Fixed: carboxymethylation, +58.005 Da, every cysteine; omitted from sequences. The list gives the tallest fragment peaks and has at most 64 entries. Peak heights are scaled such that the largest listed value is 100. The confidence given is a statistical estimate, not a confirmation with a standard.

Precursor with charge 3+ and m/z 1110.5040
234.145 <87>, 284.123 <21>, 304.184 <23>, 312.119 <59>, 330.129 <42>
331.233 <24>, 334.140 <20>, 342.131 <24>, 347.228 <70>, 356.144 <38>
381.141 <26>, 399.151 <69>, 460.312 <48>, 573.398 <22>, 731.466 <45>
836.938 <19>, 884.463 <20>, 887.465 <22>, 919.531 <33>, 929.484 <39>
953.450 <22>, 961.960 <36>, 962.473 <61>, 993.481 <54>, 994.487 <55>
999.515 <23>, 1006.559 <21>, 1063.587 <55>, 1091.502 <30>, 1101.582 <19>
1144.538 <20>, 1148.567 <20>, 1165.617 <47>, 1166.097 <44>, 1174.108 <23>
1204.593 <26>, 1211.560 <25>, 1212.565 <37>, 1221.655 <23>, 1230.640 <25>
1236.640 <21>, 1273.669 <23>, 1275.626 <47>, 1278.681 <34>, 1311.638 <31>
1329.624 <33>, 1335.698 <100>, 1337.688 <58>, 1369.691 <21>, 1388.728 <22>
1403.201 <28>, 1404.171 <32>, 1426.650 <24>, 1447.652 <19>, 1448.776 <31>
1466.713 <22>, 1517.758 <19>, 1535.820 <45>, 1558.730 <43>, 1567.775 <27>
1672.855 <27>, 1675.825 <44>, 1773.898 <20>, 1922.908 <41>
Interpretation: ESESCDCLQGFQLTHSLGGGTGSGMGTLLISK
Conf.: confident
Other candidates: none
Mods: only the fixed ones | Molecular formula: C137H221N37O53S3 | Calculated mass: 3328.4898 Da | Precursor error: +0.1 ppm | Intensity explained: 36% | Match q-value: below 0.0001 | Residues the ladder does not order: E1-C7, Q9-L13, G20-T21, G24-M25, G26-T27, S31-K32
Explained peaks:
  234.145 y2+
  347.228 y3+
  460.312 y4+
  573.398 y5+
  731.466 y7+
  836.938 y18++
  887.465 y19++
  919.531 y9+
  999.515 y21-NH3++
  1006.559 y10+
  1063.587 y11+
  1101.582 y23-NH3++
  1174.108 y24++
  1221.655 y13+
  1230.640 y25++
  1278.681 y14+
  1335.698 y15+
  1448.776 y16+
  1535.820 y17+
  1672.855 y18+
  1773.898 y19+

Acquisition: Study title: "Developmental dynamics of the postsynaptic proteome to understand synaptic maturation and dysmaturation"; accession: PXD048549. Species listed for the study: Callithrix jacchus and Mus musculus. Sample details: health: normal; time: adult; extract: postsynaptic density fraction. For digestion, trypsin was used. The instrument in this experiment was Q Exactive HF-X; ions were fragmented by HCD.